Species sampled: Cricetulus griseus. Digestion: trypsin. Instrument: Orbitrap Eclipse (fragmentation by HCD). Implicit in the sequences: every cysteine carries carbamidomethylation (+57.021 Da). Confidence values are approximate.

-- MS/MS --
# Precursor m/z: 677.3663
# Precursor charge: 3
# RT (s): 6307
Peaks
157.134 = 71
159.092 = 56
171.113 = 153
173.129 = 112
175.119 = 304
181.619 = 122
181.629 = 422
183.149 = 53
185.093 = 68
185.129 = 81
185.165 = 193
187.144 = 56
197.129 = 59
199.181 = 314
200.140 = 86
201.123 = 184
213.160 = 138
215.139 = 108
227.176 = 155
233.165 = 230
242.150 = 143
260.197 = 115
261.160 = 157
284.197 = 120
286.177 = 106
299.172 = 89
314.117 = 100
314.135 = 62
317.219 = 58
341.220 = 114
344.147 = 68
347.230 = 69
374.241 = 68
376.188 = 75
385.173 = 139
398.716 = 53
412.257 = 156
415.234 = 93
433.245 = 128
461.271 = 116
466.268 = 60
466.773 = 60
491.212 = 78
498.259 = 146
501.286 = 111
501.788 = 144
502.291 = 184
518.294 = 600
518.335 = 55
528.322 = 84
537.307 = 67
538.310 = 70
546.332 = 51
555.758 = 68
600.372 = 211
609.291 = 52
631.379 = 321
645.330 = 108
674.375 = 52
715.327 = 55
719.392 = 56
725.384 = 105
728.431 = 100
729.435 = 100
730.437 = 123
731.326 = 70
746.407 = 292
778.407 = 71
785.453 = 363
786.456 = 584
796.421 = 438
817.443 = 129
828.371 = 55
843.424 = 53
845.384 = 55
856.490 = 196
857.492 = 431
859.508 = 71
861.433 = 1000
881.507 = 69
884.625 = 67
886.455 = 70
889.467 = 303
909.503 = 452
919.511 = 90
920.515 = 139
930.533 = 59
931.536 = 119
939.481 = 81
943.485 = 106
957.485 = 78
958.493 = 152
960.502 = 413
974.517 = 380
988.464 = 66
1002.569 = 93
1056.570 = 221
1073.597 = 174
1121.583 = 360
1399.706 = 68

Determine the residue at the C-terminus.
That is lysine (K).

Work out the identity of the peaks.
260.197 [y2 +LK]; 374.241 [y3 +N]; 461.271 [y4 +S]; 518.294 [y5 +G]; 631.379 [y6 +L]; 746.407 [y7 +D]; 861.433 [y8 +D]; 974.517 [y9 +L]; 1121.583 [y10 +F]; 171.113 [b2 +LG]; 284.197 [b3 +L]; 412.257 [b4 +Q]; 725.384 [b7 +PSE]; 796.421 [b8 +A]; 909.503 [b9 +I]; 1056.570 [b10 +F]; 1399.706 [b13 +LDD]; 843.424 [y8-H2O]; 957.485 [y9-NH3]; 778.407 [b8-H2O]; 881.507 [a9]; 299.172 [internal-GLQ]; 314.135 [internal-PSE]; 344.147 [internal-LDD]; 376.188 [internal-FLD]; 385.173 [internal-PSEA]; 491.212 [internal-FLDD]; 498.259 [internal-PSEAI]

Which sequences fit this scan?
LGLQPSEAIFLDDLGSNLK, probability 99%
Probable second peptide in the scan: LVQIEYALAAVAGGAPSVGIK/3 at m/z 676.39, with 213.160 [b2]; 317.219 [y3]; 341.220 [b3]; 600.372 [y6]; 728.431 [y8]; 785.453 [y9]; 817.443 [b7]; 856.490 [y10]; 930.533 [b8]